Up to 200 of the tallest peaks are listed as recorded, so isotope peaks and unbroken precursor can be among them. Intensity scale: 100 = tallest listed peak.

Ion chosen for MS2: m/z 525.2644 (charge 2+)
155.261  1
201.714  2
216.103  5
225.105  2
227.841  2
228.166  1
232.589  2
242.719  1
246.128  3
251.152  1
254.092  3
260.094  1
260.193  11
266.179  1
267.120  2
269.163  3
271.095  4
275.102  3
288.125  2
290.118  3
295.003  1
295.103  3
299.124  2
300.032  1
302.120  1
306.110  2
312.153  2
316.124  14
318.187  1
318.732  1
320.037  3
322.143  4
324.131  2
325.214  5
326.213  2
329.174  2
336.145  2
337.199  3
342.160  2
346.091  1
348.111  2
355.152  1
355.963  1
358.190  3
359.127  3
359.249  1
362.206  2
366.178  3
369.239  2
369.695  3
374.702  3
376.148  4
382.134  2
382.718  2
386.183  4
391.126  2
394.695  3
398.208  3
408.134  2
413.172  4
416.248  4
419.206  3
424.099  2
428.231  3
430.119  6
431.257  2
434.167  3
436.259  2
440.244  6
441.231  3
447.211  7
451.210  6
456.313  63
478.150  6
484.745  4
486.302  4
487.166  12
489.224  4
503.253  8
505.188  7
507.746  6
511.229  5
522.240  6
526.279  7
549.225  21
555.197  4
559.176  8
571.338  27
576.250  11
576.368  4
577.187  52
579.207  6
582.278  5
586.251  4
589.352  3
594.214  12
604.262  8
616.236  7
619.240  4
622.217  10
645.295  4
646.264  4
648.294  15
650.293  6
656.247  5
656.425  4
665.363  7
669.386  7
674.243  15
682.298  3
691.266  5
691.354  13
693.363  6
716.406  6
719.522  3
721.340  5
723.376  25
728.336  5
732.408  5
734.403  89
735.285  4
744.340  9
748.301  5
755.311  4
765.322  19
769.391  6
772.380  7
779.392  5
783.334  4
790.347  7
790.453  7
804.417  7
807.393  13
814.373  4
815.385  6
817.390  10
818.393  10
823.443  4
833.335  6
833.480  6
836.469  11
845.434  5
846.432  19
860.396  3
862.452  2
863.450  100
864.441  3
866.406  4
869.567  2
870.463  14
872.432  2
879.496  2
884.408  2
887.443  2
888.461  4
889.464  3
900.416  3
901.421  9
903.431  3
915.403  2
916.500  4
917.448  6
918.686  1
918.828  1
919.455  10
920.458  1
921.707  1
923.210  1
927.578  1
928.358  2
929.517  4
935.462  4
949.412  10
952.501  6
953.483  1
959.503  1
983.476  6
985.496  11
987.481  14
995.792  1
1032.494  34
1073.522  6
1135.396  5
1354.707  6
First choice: WEYDPVKL 99%
Mods: none; Calculated monoisotopic mass: 1048.5229 Da; Protein match: Polypeptide N-acetylgalactosaminyltransferase 1 (GALNT1, Q10472); Residues: 506-513; Species: Homo sapiens
Identified fragments: 260.193 y2, 456.313 y4, 571.338 y5, 734.403 y6, 863.450 y7, 316.124 b2, 594.214 b4, 691.266 b5, 790.347 b6, 845.434 y7-H2O, 846.432 y7-NH3, 900.416 b7-H2O, 288.125 a2, 312.153 DPV internal, 376.148 YDP internal, 408.134 EYD internal, 440.244 DPVK internal, 505.188 EYDP internal, 864.441 y7 isotope

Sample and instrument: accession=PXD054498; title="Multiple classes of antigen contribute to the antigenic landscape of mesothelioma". Sample from Homo sapiens. Sample conditions: material: pleural effusion cells; clinical group: epithelioid malignant pleural mesothelioma; extract: HLA class I peptides (W6/32 immunoprecipitation). The peptides under study were measured in the absence of a protease digestion step. Acquisition instrument: Bruker Daltonics timsTOF series.